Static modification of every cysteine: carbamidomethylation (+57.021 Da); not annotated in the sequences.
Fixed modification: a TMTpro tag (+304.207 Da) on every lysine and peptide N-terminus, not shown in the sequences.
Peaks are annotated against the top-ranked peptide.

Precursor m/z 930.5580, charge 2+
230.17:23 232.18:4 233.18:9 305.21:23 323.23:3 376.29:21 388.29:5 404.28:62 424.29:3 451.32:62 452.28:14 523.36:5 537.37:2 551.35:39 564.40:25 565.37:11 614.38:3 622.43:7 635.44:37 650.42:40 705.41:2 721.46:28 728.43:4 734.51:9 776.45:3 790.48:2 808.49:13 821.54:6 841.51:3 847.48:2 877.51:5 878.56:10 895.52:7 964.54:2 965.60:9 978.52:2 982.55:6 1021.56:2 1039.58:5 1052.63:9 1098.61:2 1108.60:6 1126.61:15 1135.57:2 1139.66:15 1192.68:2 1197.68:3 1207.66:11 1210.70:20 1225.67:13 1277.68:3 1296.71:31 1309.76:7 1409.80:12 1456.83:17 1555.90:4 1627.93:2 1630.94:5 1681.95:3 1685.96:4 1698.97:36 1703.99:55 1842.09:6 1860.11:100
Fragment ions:
m/z 305.21: whole tag
m/z 376.29: a1+
m/z 404.28: b1+
m/z 451.32: y1+
m/z 523.36: a2+
m/z 551.35: b2+
m/z 564.40: y2+
m/z 622.43: a3+
m/z 635.44: y3+
m/z 650.42: b3+
m/z 721.46: b4+
m/z 734.51: y4+
m/z 790.48: b5-H2O+
m/z 808.49: b5+
m/z 821.54: y5+
m/z 877.51: b6-H2O+
m/z 878.56: y6+
m/z 895.52: b6+
m/z 964.54: b7-H2O+
m/z 965.60: y7+
m/z 982.55: b7+
m/z 1021.56: b8-H2O+
m/z 1039.58: b8+
m/z 1052.63: y8+
m/z 1098.61: a9+
m/z 1108.60: b9-H2O+
m/z 1126.61: b9+
m/z 1139.66: y9+
m/z 1192.68: y10-H2O+
m/z 1197.68: a10+
m/z 1207.66: b10-H2O+
m/z 1210.70: y10+
m/z 1225.67: b10+
m/z 1296.71: b11+
m/z 1309.76: y11+
m/z 1409.80: b12+
m/z 1456.83: y12+
m/z 1860.11: p+
Putative peptide: VFVASSSGSVAIK 0.99
Precursor error: +0.1 ppm | Bond coverage: 12 of 12 | Protein: SH3 domain-binding glutamic acid-rich-like protein (SH3BGRL2, A0A9F2R5H3) | Residues: 5-17 | Species: Python bivittatus | Observed mass: 1859.101 Da

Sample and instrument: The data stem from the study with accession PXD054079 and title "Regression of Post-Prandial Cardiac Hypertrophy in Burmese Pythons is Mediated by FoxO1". Species: Python bivittatus. Experimental condition: material: heart ventricle tissue; mixed: pooled feeding timepoints (TMT multiplex). Peptides were generated by digestion with trypsin. Mass spectrometer used: Q Exactive HF-X. Multiply charged fragments may be listed at their singly charged m/z, since the data were charge-deconvoluted.